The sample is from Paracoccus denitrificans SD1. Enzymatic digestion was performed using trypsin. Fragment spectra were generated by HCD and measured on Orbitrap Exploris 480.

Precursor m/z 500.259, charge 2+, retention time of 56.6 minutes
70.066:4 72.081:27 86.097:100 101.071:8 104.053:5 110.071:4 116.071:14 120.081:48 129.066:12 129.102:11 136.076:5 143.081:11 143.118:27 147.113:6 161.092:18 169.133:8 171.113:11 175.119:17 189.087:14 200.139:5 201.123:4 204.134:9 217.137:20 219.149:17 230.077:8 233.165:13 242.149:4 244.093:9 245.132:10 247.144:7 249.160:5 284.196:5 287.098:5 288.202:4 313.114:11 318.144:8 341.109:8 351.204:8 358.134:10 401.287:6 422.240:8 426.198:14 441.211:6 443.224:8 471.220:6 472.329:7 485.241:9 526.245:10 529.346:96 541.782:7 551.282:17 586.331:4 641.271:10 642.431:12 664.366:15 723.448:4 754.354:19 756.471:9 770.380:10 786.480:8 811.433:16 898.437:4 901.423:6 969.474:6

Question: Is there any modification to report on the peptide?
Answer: No, there is none to report.

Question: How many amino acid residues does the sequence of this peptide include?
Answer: Its length is 9 residues.

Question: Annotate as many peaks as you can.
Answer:
* 86.10 = imm(L/I)
* 120.08 = imm(F)
* 129.10 = y1-H2O+
* 147.11 = y1+
* 161.09 = a2+
* 189.09 = b2+
* 204.13 = y2+
* 318.14 = b3-H2O+
* 351.20 = y3+
* 422.24 = y4+
* 551.28 = y5+
* 664.37 = y6+
* 811.43 = y7+

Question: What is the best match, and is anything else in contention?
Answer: STFIEAFGK
Probability correct: 0.99
Probable co-eluting peptide: VFLDYMGR, 2+, precursor 500.75. Ions: y1+ 175.12, b2+ 247.14, y4+ 526.25, y5+ 641.27, y6+ 754.35, y7+ 901.42